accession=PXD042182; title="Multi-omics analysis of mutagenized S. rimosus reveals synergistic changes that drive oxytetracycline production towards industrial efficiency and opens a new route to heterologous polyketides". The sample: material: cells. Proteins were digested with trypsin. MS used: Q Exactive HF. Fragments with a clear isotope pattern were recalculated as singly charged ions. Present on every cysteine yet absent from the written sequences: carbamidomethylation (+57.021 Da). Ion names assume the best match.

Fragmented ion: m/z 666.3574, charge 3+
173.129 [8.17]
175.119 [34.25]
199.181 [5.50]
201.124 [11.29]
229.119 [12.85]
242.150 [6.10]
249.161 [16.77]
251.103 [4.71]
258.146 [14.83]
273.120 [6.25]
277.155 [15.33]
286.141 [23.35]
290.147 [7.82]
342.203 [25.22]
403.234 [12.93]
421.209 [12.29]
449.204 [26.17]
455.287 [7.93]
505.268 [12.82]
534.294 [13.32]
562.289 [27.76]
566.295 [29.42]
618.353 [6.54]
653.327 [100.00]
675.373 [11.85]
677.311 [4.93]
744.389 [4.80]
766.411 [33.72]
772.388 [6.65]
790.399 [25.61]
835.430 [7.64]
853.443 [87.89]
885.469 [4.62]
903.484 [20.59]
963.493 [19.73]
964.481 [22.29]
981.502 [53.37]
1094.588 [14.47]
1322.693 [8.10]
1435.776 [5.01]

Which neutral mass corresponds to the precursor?
Take the m/z, subtract 1.00728, multiply what remains by 3, and you get 1996.050 Da.

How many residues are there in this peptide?
Its length is 17 residues.

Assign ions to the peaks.
  175.12 y1
  290.15 y2
  403.23 y3
  566.30 y4
  653.33 y5
  766.41 y6
  853.44 y7
  981.50 y8
  1094.59 y9
  1322.69 y11
  1435.78 y12
  286.14 b3
  449.20 b4
  562.29 b5
  675.37 b6
  790.40 b7
  903.48 b8
  273.12 y2-NH3
  835.43 y7-H2O
  963.49 y8-H2O
  964.48 y8-NH3
  772.39 b7-H2O
  885.47 b8-H2O
  258.15 a3
  421.21 a4
  534.29 a5
  173.13 internal SL-CO
  201.12 internal SL
  229.12 internal ID
  242.15 internal LQ
  249.16 internal IY-CO
  251.10 internal SY
  277.16 internal IY
  342.20 internal IID
  455.29 internal IIDL
  505.27 internal YIID

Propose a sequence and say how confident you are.
N(deam)GIYIIDLLQSLSYIDR (98%)

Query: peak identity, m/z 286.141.
That peak, m/z 286.141, is b3: the first 3 residues (NGI), charge 1+.

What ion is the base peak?
m/z 653.327 is y5: the last 5 residues (SYIDR), charge 1+.

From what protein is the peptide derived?
Small ribosomal subunit protein uS2 (rpsB, A0ABY3Z2H7), residues 36 to 52.

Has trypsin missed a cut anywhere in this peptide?
No site was missed.